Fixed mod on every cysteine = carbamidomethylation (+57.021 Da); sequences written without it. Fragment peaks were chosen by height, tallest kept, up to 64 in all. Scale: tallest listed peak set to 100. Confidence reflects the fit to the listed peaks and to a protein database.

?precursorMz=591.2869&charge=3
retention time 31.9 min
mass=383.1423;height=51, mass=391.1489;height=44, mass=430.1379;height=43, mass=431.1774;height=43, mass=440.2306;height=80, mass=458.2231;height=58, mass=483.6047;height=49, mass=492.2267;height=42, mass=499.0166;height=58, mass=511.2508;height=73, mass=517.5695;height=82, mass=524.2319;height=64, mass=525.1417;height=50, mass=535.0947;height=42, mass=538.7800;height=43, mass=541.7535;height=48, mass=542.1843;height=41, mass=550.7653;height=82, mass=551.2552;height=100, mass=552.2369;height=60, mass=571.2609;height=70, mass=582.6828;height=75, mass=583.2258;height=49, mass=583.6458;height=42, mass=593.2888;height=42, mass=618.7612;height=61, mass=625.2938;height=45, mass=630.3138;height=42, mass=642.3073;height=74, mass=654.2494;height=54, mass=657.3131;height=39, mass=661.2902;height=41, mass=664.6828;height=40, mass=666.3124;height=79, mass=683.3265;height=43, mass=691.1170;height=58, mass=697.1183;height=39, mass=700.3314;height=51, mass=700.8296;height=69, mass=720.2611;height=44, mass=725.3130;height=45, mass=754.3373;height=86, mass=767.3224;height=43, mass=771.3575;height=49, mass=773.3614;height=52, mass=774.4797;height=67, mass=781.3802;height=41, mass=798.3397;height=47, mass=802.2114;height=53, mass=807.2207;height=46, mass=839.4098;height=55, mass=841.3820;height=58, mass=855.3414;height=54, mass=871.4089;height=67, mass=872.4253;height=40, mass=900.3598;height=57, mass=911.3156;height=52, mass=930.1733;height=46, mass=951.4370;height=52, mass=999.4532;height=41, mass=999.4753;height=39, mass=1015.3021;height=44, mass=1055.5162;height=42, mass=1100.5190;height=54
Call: VSWDALTQTQAMHQR 0.90
Mods: none; Formula: C75H118N24O24S; Calculated mass: 1770.8472 Da; Mass error: -4.7 ppm; Matched intensity: 21%; Precursor neutral mass: 1770.839 Da
Peaks accounted for: 440.2306 [y3] | 541.7535 [y9-18(2+)] | 550.7653 [y9(2+)] | 571.2609 [y4] | 625.2938 [y5-17] | 642.3073 [y5] | 700.3314 [y12(2+)] | 700.8296 [y12(2+) 13C] | 773.3614 [b7] | 871.4089 [y7] | 999.4753 [y8] | 1100.5190 [y9]

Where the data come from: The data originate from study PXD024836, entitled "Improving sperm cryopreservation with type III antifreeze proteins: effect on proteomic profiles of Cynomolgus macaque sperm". Digested with trypsin. Measured on timsTOF Pro.